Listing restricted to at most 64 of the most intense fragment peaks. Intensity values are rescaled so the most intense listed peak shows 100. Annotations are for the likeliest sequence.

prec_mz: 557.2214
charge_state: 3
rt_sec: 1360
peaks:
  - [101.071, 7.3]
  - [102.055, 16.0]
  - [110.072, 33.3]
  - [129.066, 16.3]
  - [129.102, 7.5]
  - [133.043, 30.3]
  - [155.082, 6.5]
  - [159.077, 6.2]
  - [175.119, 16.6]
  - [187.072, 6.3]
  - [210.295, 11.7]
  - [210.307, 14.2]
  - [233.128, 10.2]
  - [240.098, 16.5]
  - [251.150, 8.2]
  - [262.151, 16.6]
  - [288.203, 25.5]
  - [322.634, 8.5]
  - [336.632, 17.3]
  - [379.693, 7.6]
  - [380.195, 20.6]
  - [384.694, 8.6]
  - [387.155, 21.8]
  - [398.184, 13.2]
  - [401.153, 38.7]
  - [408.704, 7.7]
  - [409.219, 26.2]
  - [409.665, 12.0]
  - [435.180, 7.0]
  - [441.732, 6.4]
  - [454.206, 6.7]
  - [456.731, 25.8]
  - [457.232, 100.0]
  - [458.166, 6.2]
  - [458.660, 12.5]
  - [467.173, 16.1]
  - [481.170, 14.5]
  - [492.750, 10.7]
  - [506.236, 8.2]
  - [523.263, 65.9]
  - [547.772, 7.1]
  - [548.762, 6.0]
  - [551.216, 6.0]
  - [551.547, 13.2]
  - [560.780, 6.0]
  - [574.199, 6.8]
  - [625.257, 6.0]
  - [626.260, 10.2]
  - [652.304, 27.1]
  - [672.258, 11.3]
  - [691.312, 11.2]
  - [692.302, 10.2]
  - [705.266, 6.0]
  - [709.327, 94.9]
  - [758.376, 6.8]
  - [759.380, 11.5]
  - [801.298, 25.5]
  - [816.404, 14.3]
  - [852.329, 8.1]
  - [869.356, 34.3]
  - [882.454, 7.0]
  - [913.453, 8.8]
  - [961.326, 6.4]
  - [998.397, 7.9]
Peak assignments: y1 +R (175.119); y2 +S (262.151); y3 +F (409.219); y4 +N (523.263); y5 +E (652.304); y6 +G (709.327); y7 +C(+57.02) (869.356); y7^2 (435.180); y8 +E (998.397); y11^2 +HC(+57.02)N (705.266); b3 +PYH (398.184); b5 +C(+57.02)N (672.258); b5^2 (336.632); b6 +E (801.298); b6^2 (401.153); b7 +C(+57.02) (961.326); b7^2 (481.170); b9^2 +GE (574.199); y4-17 (506.236); y6-18 (691.312); y6-17 (692.302); y7-17 (852.329); a2 (233.128); precursor-18^3 (551.216); precursor-17^3 (551.547); int. GE-28 (159.077); int. GE (187.072); imm(E) (102.055); imm(H) (110.072); imm(C(cam)) (133.043)
Likeliest peptide: PYHC(+57.02)NEC(+57.02)GENFSR - 0.99
Modifications: carbamidomethylation on C4 and carbamidomethylation on C7
Chemical formula: C68H96N22O24S2
Error: +0.9 ppm
Cleavages seen: 10 of 12
Source protein: Zinc finger protein 436 (ZNF436, Q9C0F3)
Taxon: Homo sapiens
Order not shown by the fragments: P1-Y2, C4-N5

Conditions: Species of origin: Homo sapiens. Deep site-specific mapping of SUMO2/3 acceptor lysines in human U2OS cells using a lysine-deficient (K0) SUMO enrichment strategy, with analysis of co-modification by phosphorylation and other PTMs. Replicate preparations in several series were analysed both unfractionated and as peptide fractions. Sample conditions: strain: U2OS; material: cells; method: Q Exactive HF; fraction: F1. Digestion: trypsin. How were the ions fragmented? By HCD.